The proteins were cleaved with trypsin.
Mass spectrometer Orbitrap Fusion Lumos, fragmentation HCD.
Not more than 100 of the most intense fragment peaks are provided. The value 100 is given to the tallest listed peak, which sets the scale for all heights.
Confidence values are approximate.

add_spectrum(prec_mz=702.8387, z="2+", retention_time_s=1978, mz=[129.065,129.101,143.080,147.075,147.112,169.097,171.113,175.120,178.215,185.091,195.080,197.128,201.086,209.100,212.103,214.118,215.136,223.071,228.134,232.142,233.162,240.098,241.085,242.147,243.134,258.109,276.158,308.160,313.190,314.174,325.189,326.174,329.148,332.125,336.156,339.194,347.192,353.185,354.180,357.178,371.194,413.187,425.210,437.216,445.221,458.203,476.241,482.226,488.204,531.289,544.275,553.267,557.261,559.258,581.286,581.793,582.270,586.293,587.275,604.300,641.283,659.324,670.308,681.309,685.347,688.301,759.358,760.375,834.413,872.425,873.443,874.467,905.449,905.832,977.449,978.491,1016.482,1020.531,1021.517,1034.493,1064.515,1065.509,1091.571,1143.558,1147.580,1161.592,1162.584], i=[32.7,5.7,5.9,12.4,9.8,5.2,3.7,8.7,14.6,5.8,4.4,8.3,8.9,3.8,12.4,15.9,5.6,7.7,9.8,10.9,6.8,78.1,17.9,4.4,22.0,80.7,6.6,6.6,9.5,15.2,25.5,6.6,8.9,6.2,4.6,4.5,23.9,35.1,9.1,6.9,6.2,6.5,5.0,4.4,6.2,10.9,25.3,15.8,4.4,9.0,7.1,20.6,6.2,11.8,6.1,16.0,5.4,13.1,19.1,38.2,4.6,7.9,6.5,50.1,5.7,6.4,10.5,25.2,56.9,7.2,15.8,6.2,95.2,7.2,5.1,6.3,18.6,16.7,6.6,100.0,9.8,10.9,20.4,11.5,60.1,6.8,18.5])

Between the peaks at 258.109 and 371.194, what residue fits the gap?
Subtraction gives 113.085, which matches the residue mass of leucine or isoleucine (L/I) (113.084).

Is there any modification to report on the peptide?
No, there is none to report.

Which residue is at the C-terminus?
Residue: lysine (K).

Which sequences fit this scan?
#1 EQIEAMVQEAEK, probability 0.99

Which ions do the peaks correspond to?
* 147.112 = y1
* 276.158 = y2
* 347.192 = y3
* 476.241 = y4
* 604.300 = y5
* 834.413 = y7
* 905.449 = y8
* 1034.493 = y9
* 1147.580 = y10
* 258.109 = b2
* 371.194 = b3
* 586.293 = y5-H2O
* 587.275 = y5-NH3
* 1016.482 = y9-H2O
* 240.098 = b2-H2O
* 241.085 = b2-NH3
* 353.185 = b3-H2O
* 482.226 = b4-H2O
* 553.267 = b5-H2O
* 243.134 = internal-IE
* 314.174 = internal-IEA
* 329.148 = internal-QEA
* 357.178 = internal-VQE

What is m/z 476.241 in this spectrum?
m/z 476.241 is labelled y4, which refers to the last 4 residues (EAEK), charge 1+.

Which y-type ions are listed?
y1, y2, y3, y4, y5, y7, y8, y9 and y10.

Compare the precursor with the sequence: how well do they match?
m/z calculated: 702.8374. Resulting error: +1.9 ppm.